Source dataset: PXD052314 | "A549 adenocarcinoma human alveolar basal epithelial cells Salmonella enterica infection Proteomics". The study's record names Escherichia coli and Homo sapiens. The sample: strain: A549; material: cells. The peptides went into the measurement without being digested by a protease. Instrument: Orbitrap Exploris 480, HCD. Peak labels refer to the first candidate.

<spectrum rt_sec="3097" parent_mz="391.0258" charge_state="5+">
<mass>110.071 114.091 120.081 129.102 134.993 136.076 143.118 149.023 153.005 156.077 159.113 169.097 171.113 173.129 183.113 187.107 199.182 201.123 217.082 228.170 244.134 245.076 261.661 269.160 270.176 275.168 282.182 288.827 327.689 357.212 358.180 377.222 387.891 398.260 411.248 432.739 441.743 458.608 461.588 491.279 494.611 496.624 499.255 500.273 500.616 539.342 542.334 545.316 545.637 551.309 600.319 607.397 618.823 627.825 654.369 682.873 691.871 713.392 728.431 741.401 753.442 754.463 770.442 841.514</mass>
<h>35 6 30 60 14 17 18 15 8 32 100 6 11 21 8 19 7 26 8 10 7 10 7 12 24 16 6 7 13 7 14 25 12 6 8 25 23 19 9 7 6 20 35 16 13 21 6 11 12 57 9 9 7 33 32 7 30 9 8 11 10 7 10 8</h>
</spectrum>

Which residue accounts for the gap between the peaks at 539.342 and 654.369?
The spacing of 115.027 matches aspartate (D), whose residue mass is 115.027.

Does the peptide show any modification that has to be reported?
No modifications to list.

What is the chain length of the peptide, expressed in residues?
Length: 18 residues.

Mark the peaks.
156.08 -> y1, 411.25 -> y3, 539.34 -> y4, 270.18 -> y4++, 654.37 -> y5, 327.69 -> y5++, 753.44 -> y6, 377.22 -> y6++, 441.74 -> y7++, 499.26 -> y8++, 627.83 -> y11++, 691.87 -> y12++, 461.59 -> y12+++, 741.40 -> y13++, 494.61 -> y13+++, 551.31 -> y15+++, 201.12 -> b2, 357.21 -> b4, 841.51 -> b9, 261.66 -> y4-NH3++, 432.74 -> y7-H2O++, 618.82 -> y11-H2O++, 682.87 -> y12-H2O++, 183.11 -> b2-H2O, 282.18 -> b3-H2O, 173.13 -> a2, 143.12 -> int. GL-CO, 159.11 -> int. SV-CO, 169.10 -> int. SV-H2O, 171.11 -> int. GL, 187.11 -> int. SV, 217.08 -> int. DE-CO, 228.17 -> int. VK, 245.08 -> int. DE, 110.07 -> imm(H)

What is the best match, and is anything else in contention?
1. LSVGLVKGSIDEVDKRVH [confident, 99%]

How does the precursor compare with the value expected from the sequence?
Calculation gives m/z 391.0252, hence an error of +1.4 ppm.

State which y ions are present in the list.
y1, y3, y4, y5, y6, y7, y8, y11, y12, y13 and y15.